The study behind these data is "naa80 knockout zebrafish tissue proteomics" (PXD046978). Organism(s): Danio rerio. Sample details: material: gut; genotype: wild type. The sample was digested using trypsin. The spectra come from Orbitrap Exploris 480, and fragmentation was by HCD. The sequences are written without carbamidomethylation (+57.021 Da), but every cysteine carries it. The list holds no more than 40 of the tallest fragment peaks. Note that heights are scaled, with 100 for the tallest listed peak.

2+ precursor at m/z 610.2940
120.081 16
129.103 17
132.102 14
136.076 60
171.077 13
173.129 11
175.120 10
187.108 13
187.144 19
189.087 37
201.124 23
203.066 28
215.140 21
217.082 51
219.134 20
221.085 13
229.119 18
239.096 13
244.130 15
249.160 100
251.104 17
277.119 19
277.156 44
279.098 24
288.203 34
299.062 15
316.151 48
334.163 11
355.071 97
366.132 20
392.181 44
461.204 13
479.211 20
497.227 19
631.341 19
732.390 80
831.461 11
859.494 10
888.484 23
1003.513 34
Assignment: SEDGVTLDDIR
Probability correct: 99%
Close rivals: n/a
Chemical formula: C49H82N14O22 | Theoretical neutral mass: 1218.5728 Da | Intensity explained: 27% | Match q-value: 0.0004 | From protein: Serine/threonine-protein phosphatase (ppp5c, F6NMN3) | Protein positions: 347-357 | Organism: Danio rerio
Fragment ions:
m/z 175.120: y1
m/z 189.087: a2
m/z 217.082: b2
m/z 288.203: y2
m/z 631.341: y5
m/z 732.390: y6
m/z 831.461: y7
m/z 888.484: y8
m/z 1003.513: y9